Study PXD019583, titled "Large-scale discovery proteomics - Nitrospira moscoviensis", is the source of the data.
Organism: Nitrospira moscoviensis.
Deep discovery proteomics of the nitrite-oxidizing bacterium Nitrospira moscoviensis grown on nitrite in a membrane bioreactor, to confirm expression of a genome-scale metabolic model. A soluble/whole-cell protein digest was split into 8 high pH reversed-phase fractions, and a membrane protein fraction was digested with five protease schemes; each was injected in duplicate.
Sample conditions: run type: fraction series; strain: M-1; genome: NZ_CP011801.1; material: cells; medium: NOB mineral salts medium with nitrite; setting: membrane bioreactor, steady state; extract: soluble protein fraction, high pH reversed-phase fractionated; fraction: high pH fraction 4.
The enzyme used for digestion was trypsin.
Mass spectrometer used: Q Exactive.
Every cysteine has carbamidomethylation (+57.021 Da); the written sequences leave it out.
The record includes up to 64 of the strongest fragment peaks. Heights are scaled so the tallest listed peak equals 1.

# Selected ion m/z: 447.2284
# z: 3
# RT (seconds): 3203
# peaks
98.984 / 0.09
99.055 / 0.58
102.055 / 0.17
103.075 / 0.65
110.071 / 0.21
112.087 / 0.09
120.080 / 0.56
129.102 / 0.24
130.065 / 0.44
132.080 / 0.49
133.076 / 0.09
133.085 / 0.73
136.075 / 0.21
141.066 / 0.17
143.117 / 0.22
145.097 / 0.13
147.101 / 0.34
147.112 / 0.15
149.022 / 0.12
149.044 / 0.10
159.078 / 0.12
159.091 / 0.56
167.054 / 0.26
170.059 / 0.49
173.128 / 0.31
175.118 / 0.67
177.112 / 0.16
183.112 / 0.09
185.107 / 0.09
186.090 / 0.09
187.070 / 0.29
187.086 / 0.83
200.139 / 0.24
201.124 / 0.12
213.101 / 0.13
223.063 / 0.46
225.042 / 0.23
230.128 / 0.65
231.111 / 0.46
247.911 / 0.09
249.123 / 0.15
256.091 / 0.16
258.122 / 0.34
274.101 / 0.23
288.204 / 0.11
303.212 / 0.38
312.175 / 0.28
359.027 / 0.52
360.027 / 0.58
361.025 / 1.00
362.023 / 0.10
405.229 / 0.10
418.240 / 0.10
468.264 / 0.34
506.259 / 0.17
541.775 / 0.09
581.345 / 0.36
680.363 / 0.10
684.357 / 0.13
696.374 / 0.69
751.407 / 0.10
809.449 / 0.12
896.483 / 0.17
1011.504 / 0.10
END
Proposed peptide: AWADSLDLK(+27.99)HR
Posterior probability: 90%
Modified residues: formylation on K9
Formula: C59H90N18O18
Calculated monoisotopic mass: 1338.6680 Da
Matched intensity: 29%
Bonds covered: 9 of 10
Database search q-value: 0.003
Observed mass: 1338.663 Da
Assigned peaks: 175.118 [y1], 312.175 [y2], 468.264 [y3], 581.345 [y4], 696.374 [y5], 809.449 [y6], 405.229 [y6++], 896.483 [y7], 1011.504 [y8], 506.259 [y8++], 541.775 [y9++], 258.122 [b2], 230.128 [a2], 256.091 [int(ADS-H2O)], 274.101 [int(ADS)], 110.071 [immonium H], 112.087 [immonium R-NH3], 159.091 [immonium W]